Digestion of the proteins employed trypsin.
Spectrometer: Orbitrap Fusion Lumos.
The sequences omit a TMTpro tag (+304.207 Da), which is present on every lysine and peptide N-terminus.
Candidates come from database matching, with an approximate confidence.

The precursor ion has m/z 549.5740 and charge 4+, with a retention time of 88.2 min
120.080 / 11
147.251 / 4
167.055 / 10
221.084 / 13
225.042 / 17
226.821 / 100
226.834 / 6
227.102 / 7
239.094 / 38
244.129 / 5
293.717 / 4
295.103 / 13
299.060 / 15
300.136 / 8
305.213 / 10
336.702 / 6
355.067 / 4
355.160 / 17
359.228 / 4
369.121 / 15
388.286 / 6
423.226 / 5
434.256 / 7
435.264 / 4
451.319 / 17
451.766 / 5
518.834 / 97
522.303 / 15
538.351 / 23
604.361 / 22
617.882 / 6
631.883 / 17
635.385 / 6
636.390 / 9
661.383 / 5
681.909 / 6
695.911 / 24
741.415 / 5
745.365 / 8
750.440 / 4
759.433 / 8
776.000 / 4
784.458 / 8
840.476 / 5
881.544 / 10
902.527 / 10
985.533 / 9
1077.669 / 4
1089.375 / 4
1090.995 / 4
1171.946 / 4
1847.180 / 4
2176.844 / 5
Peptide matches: {"EVAIANPMALPFVSK": "good"}
Modified residues: only the fixed ones
Chemical formula: C89[13C]14H169N19[15N]4O26S
Calculated mass: 2194.2681 Da
Share of listed intensity explained: 16%
Bond coverage: 6 of 14
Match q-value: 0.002
Ions assigned:
120.080: Imm-F
305.213: intact tag
434.256: b1
451.319: y1
538.351: y2
604.361: b3
881.544: y5
902.527: b6